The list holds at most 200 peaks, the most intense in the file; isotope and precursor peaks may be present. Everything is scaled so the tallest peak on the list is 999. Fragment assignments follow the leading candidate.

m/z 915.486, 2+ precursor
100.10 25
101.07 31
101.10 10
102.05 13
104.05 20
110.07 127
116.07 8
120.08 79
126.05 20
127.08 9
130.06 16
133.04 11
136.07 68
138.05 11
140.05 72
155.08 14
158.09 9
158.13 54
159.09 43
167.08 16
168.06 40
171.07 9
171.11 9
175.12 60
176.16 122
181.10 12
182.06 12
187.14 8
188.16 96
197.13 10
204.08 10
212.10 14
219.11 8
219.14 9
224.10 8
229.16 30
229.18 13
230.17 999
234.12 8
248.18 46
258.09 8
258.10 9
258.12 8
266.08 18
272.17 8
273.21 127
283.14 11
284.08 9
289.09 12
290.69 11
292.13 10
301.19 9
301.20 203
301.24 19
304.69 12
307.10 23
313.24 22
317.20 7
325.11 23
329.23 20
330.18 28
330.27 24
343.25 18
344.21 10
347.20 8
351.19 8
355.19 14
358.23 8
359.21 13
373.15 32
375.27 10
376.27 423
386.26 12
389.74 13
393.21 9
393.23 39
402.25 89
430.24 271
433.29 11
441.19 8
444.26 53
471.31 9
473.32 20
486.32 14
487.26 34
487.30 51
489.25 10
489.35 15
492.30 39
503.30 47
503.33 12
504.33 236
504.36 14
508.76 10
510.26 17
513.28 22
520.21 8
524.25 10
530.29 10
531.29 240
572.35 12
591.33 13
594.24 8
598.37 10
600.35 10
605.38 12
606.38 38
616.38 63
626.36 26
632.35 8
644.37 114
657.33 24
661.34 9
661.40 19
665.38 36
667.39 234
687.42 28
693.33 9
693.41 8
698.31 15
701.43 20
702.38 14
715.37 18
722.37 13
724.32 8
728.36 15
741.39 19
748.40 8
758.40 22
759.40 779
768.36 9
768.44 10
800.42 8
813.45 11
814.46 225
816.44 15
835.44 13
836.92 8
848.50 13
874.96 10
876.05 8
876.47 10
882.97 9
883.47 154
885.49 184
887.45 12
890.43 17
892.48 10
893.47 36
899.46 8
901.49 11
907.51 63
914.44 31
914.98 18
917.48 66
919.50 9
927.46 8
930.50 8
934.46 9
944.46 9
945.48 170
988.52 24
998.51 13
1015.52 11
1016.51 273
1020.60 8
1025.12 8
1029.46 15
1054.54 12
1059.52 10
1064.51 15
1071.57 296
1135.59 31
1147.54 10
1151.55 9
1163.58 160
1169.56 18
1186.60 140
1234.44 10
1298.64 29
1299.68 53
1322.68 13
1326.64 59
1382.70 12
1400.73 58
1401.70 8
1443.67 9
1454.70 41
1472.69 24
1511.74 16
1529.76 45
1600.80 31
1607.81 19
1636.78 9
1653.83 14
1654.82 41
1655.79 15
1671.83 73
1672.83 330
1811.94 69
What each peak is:
- y1 +K[TMT6plex], 376.27
- y2 +Q, 504.33
- y3 +Y, 667.39
- y4 +F, 814.46
- y5 +A, 885.49
- y6 +W, 1071.57
- y7 +D, 1186.60
- y8 +I, 1299.68
- y9 +T, 1400.73
- y10 +E, 1529.76
- b1 +[TMT6plex]-A, 301.20
- b2 +E, 430.24
- b3 +T, 531.29
- b4 +I, 644.37
- b5 +D, 759.40
- b6 +W, 945.48
- b7 +A, 1016.51
- b8 +F, 1163.58
- b9 +Y, 1326.64
- b10 +Q, 1454.70
- y2-H2O, 486.32
- y2-NH3, 487.30
- y6-NH3, 1054.54
- y7-NH3, 1169.56
- y9-H2O, 1382.70
- b3-H2O, 513.28
- b4-H2O, 626.36
- b5-H2O, 741.39
- b6-H2O, 927.46
- b7-H2O, 998.51
- a1, 273.21
- a2, 402.25
- a3, 503.30
- a4, 616.38
- a6, 917.48
- a7, 988.52
- a8, 1135.59
- a9, 1298.64
- int. AF, 219.11
- int. WA, 258.12
- int. YQ, 292.13
- int. DWA, 373.15
- int. DWAF, 520.21
- immonium Q, 101.07
- immonium E, 102.05
- immonium F, 120.08
- immonium Y, 136.07
- immonium W, 159.09
- intact tag, 230.17
Best candidate: [TMT6plex]-AETIDWAFYQK[TMT6plex]
Certainty: probable, 90%
Modifications: a TMT 6/10/11-plex tag on the N-terminus and a TMT 6/10/11-plex tag on K11; Elemental formula: C81[13C]8H130N16[15N]2O23; Share of listed intensity explained: 65%; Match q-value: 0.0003

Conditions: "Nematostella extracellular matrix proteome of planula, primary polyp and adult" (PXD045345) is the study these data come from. This sample is of Nematostella vectensis origin. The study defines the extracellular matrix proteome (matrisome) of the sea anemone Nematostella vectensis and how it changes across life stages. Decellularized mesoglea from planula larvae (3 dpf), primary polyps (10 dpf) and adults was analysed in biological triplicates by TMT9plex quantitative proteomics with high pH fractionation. Sample conditions: material: decellularized mesoglea (extracellular matrix). Enzyme: trypsin. MS used: Q Exactive.